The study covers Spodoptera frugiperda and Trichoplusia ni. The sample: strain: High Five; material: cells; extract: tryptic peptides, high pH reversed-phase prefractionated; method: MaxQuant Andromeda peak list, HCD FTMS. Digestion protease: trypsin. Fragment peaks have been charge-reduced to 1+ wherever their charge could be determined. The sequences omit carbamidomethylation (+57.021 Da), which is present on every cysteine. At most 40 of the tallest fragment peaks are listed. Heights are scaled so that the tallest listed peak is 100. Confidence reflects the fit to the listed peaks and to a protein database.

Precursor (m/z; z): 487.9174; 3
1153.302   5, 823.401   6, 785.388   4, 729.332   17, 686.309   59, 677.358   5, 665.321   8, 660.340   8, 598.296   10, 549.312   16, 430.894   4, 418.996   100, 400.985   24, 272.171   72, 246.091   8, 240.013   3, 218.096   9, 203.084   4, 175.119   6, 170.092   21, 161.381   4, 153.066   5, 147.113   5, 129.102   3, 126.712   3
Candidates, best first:
1. TDRPSEVQTAMVK (confidence 90%)
Calculated mass: 1460.7293 Da | Error: +0.7 ppm | Share of listed intensity explained: 25% | Bond coverage: 4 of 12 | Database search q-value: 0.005 | Neutral mass: 1460.730 Da
Peak annotations: {"b6+": 686.309, "y5+": 549.312, "y6-NH3+": 660.340, "y6+": 677.358, "y1+": 147.113, "b7+": 785.388, "y1-H2O+": 129.102}